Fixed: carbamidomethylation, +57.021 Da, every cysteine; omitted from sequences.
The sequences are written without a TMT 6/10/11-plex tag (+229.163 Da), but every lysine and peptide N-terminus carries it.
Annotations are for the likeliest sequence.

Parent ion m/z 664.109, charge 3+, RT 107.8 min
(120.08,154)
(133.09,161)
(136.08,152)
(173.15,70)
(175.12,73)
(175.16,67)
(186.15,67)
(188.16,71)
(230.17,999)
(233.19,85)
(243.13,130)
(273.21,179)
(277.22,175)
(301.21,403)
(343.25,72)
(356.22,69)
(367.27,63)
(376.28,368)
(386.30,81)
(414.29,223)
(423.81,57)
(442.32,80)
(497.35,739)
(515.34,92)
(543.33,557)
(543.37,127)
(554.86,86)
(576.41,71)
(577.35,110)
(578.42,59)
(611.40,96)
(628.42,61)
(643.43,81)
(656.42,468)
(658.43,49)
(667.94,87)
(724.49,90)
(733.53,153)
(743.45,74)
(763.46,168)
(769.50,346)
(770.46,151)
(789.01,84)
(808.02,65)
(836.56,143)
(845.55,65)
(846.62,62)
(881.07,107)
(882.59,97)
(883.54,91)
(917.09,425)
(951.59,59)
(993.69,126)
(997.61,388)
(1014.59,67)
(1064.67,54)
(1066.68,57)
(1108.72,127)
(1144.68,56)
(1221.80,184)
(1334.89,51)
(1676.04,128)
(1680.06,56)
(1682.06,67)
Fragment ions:
376.28,y1
733.53,y2
367.27,y2²⁺
846.62,y3
423.81,y3²⁺
993.69,y4
497.35,y4²⁺
1108.72,y5
554.86,y5²⁺
1221.80,y6
611.40,y6²⁺
1334.89,y7
667.94,y7²⁺
724.49,y8²⁺
789.01,y9²⁺
845.55,y10²⁺
301.21,b1
414.29,b2
543.33,b3
656.42,b4
769.50,b5
882.59,b6
997.61,b7
1144.68,b8
808.02,b10²⁺
273.21,a1
386.30,a2
515.34,a3
628.42,a4
658.43,precursor-NH3³⁺
243.13,internal LE
356.22,internal LEL
120.08,Imm-F
230.17,tag ion
Sequence: ALELILDFLKK
Estimated confidence: 90%
Mods: only the fixed ones; Calculated monoisotopic mass: 1989.2847 Da; Intensity explained: 68%; Neutral mass: 1989.305 Da; Order taken from the database: none

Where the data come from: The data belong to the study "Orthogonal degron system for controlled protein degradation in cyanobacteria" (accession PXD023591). The sample material stems from Synechococcus elongatus PCC 7942 = FACHB-805. Recorded for this sample: strain: PCC 7942; method: TMT labelling, nanoLC-MS/MS Q Exactive HF-X, HCD DDA; mixed conditions: uninduced, 2 h induced, 4 h induced degron system (3 replicates each). Proteins were digested with trypsin.